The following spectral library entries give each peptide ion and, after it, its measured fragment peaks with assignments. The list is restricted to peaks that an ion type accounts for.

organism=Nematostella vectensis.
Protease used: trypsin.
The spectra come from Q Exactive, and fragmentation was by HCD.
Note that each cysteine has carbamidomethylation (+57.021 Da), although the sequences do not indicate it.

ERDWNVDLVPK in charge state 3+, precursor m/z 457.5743
102.055	5	a1+
129.102	26	y1-H2O+
130.086	9	y1-NH3+
147.113	20	y1+
159.092	7	imm(W)
226.154	12	y2-H2O+
244.165	100	y2+
328.186	2	internal-VDL
342.148	4	b5-H2O++
343.235	10	y3+
383.167	5	b3-H2O+
401.180	4	b3+
569.244	6	b4-H2O+
571.346	19	y5+
587.255	5	b4+
673.309	2	a5+
683.293	9	b5-H2O+
684.270	4	b5-NH3+
701.298	36	b5+
898.364	3	b7-NH3+
915.387	3	b7+
Probability correct: 0.99

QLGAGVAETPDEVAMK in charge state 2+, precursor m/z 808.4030
129.066	8	internal-GA
129.102	21	y1-H2O+
130.086	6	y1-NH3+
147.113	18	y1+
157.097	6	internal-GV
186.088	8	internal-GAG
214.155	66	a2+
224.139	11	b2-H2O+
225.123	19	b2-NH3+
228.134	5	internal-AGV
242.150	36	b2+
278.153	14	y2+
281.160	7	b3-H2O+
282.144	19	b3-NH3+
285.156	11	internal-GAGV
299.171	19	b3+
342.128	11	internal-PDE
349.190	26	y3+
352.199	11	b4-H2O+
353.181	41	b4-NH3+
370.206	7	b4+
409.220	8	b5-H2O+
410.203	86	b5-NH3+
427.230	8	b5+
441.197	8	internal-PDEV
448.259	16	y4+
498.303	8	a6+
508.289	9	b6-H2O+
509.272	26	b6-NH3+
512.234	8	internal-PDEVA
526.297	10	b6+
577.302	16	y5+
579.324	5	b7-H2O+
580.310	10	b7-NH3+
708.366	7	b8-H2O+
789.380	58	y7+
799.397	53	precursor-H2O++
890.427	40	y8+
1001.459	8	y9-H2O+
1019.468	33	y9+
1072.501	5	y10-H2O+
1090.507	100	y10+
1150.534	7	b12-H2O+
1189.582	16	y11+
1246.601	32	y12+
1317.633	8	y13+
1374.658	36	y14+
Probability correct: 0.99

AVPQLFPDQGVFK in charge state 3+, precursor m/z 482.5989
101.071	7	imm(Q)
120.081	100	imm(F)
129.102	18	y1-H2O+
130.086	6	y1-NH3+
143.118	64	a2+
147.113	15	y1+
171.113	20	b2+
185.092	2	internal-PD-CO
197.128	2	y3++
198.123	11	internal-PQ-CO
213.087	12	internal-PD
214.155	3	internal-QL-CO
226.119	73	internal-PQ
233.164	1	internal-LF-CO
242.149	4	internal-QL
261.160	3	internal-LF
276.170	5	y2-H2O+
285.157	2	internal-QGV
294.181	18	y2+
301.116	1	internal-DQG
339.202	45	internal-PQL
341.146	7	internal-PDQ
387.197	4	y7-NH3++
393.249	3	y3+
395.708	15	y7++
398.167	6	internal-PDQG
450.272	11	y4+
469.241	11	y8++
486.272	18	internal-PQLF
492.279	1	b5-NH3+
497.235	8	internal-PDQGV
509.308	7	b5+
561.303	10	y5-NH3+
578.327	10	y5+
644.305	1	internal-PDQGVF
693.356	7	y6+
772.391	2	y7-H2O+
790.408	32	y7+
937.473	7	y8+
1050.556	8	y9+
Probability correct: 0.99